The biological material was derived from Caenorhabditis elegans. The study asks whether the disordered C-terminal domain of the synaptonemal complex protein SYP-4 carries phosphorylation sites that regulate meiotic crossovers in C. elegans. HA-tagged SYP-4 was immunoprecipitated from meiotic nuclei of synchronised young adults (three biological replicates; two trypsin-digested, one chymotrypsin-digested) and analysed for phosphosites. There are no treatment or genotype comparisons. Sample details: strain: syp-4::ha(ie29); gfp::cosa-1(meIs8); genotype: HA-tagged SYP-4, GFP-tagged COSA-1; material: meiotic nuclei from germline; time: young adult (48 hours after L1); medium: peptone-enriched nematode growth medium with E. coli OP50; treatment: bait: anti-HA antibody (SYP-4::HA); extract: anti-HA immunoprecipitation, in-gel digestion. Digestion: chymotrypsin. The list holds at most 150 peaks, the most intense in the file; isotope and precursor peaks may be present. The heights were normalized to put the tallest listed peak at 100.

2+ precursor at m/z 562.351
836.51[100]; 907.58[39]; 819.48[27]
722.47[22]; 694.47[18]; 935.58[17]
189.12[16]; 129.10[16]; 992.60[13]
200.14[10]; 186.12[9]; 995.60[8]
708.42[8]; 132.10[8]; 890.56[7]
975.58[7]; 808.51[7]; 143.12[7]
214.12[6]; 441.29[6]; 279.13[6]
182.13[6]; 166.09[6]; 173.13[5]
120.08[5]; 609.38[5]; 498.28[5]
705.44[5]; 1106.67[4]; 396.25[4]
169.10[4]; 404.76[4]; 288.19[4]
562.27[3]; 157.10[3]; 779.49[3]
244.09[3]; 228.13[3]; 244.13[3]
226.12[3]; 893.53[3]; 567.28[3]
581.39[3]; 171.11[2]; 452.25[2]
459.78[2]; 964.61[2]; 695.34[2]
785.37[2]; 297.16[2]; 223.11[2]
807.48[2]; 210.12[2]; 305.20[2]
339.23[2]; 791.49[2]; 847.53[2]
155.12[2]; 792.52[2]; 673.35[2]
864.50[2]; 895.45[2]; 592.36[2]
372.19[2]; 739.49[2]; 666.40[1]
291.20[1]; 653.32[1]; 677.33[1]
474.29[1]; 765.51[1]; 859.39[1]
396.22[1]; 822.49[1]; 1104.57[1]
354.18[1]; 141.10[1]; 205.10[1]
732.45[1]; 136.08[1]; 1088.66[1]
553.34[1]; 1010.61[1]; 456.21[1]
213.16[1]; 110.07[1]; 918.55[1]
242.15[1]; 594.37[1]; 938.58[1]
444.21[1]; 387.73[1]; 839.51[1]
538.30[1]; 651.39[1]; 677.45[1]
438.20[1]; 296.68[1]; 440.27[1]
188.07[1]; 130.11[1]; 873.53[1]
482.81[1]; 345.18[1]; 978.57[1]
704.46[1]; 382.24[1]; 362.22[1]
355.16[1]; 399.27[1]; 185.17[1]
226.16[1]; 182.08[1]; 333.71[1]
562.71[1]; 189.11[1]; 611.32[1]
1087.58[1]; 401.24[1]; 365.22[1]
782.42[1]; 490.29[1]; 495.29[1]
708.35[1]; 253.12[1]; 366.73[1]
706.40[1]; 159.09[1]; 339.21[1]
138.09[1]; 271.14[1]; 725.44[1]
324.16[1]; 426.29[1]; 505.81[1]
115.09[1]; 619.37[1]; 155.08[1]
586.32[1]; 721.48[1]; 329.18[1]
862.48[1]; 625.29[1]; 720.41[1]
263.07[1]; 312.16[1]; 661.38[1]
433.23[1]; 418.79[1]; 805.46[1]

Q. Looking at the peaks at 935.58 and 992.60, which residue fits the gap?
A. Measured gap 57.02 versus residue mass 57.02: a match to glycine (G).

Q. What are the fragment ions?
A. b8 at 836.51; a9 at 907.58; b8-NH3 at 819.48; b7 at 722.47; a7 at 694.47; b9 at 935.58; y2 at 189.12; GV-CO internal at 129.10; b10 at 992.60; IN-CO internal at 200.14; b2 at 186.12; y10 at 995.60; y1 at 132.10; b10-NH3 at 975.58; a8 at 808.51; NV internal at 214.12; b4 at 441.29; b6 at 609.38; b7-NH3 at 705.44; b2-NH3 at 169.10; y3 at 288.19; GV internal at 157.10; IN internal at 228.13; a6 at 581.39; y2-H2O at 171.11; b9-NH3^2 at 459.78; a10 at 964.61; b6^2 at 305.20; b6-NH3 at 592.36; PAIN internal at 396.22; y8-NH3 at 822.49; parent-H2O^2 at 553.34; b9-NH3 at 918.55; y9 at 938.58; y8 at 839.51; b6-NH3^2 at 296.68; GV-CO internal isotope at 130.11; y10-NH3 at 978.57; b7-H2O at 704.46; PAINV internal at 495.29; NVG internal at 271.14

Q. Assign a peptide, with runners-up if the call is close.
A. KGVRPAINVGL - secure

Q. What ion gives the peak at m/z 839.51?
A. At m/z 839.51 the ion is y8, which denotes the last 8 residues (RPAINVGL), charge 1+.

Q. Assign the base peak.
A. The ion observed at m/z 836.51 is b8. It represents the first 8 residues (KGVRPAIN), charge 1+.